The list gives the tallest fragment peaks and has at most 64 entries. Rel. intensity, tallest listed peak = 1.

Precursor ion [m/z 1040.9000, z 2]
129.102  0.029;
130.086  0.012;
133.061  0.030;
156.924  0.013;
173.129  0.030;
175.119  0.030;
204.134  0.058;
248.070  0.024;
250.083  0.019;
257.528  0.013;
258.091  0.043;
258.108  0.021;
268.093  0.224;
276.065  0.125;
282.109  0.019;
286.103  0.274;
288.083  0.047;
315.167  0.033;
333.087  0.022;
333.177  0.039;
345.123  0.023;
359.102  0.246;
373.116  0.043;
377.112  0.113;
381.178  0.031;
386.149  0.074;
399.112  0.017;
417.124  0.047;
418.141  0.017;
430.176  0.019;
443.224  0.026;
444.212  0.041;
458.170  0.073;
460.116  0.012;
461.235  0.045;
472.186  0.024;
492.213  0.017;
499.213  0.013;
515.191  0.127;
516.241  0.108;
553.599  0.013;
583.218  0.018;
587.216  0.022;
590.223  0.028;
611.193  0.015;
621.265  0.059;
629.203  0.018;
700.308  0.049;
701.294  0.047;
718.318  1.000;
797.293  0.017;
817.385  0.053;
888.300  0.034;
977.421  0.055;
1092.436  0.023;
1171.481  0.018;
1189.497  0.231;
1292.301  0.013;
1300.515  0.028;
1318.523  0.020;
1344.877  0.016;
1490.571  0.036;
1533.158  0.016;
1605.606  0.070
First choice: DC(cam)TVN(deam)GDEPDC(cam)VPC(cam)QEGK (confidence 98%)
Modifications: carbamidomethylation on C2, deamidation on N5, carbamidomethylation on C11 and carbamidomethylation on C14
Elemental formula: C80H125N23O36S3
Theoretical neutral mass: 2079.7820 Da
Explained intensity: 72%
From protein: Tumor necrosis factor receptor superfamily member 6 (FAS, P25445)
Residues: 72-89
Species: Homo sapiens
Neutral mass: 2079.785 Da
Peak annotations:
129.102  y1-H2O
130.086  y1-NH3
204.134  y2
248.070  a2
258.091  int(PC(cam))
258.108  int(QE)
276.065  b2
288.083  int(N(deam)GD)
315.167  y3-H2O
333.177  y3
359.102  b3-H2O
373.116  int(PDC(cam))
377.112  b3
386.149  int(PC(cam)Q)
417.124  int(N(deam)GDE)
418.141  int(C(cam)QE)
443.224  y4-H2O
444.212  y4-NH3
458.170  b4-H2O
461.235  y4
472.186  int(PDC(cam)V)
515.191  int(PC(cam)QE)
621.265  y5
700.308  y6-H2O
701.294  y6-NH3
718.318  y6
817.385  y7
977.421  y8
1092.436  y9
1171.481  y10-H2O
1189.497  y10
1300.515  y11-H2O
1490.571  y13
1605.606  y14

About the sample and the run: Sample organism: Homo sapiens. Recorded for this sample: clinical group: histologically normal; time: adult; material: gallbladder; extract: basic reversed-phase peptide fractionation; method: basic reversed-phase fractionation, LTQ Orbitrap Elite; fraction: 08. Peptides were produced with trypsin as the protease. Precursor fragmentation: HCD.